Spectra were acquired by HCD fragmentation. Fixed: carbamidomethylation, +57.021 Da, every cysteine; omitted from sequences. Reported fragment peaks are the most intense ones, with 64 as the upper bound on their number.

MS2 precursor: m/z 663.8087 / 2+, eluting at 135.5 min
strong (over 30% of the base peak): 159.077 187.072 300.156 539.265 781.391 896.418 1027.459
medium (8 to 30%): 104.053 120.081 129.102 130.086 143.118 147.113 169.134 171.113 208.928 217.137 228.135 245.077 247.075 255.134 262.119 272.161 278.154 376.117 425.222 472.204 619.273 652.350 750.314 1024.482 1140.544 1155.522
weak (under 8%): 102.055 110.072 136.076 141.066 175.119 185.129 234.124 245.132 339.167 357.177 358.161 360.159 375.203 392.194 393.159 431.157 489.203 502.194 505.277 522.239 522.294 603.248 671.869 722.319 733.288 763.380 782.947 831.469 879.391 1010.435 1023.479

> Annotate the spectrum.
147.113 is y1, 278.154 is y2, 425.222 is y3, 539.265 is y4, 652.350 is y5, 781.391 is y6, 896.418 is y7, 1027.459 is y8, 1140.544 is y9, 187.072 is b2, 300.156 is b3, 129.102 is y1-18, 130.086 is y1-17, 522.239 is y4-17, 763.380 is y6-18, 879.391 is y7-17, 1010.435 is y8-17, 159.077 is a2, 272.161 is a3, 185.129 is internal AL, 217.137 is internal LM-28, 228.135 is internal IN, 234.124 is internal NF-28, 245.077 is internal DE, 245.132 is internal LM, 247.075 is internal MD, 262.119 is internal NF, 339.167 is internal EIN-18, 357.177 is internal EIN, 358.161 is internal DEI, 360.159 is internal LMD, 375.203 is internal INF, 376.117 is internal MDE, 393.159 is internal NFM, 472.204 is internal DEIN, 489.203 is internal LMDE, 102.055 is imm E, 104.053 is imm M, 120.081 is imm F

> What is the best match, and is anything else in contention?
DALMDEINFMK (0.99)

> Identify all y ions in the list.
y1, y2, y3, y4, y5, y6, y7, y8 and y9.

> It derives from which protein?
Keratin, type II cytoskeletal 5 (KRT5, P13647), residues 294 to 304.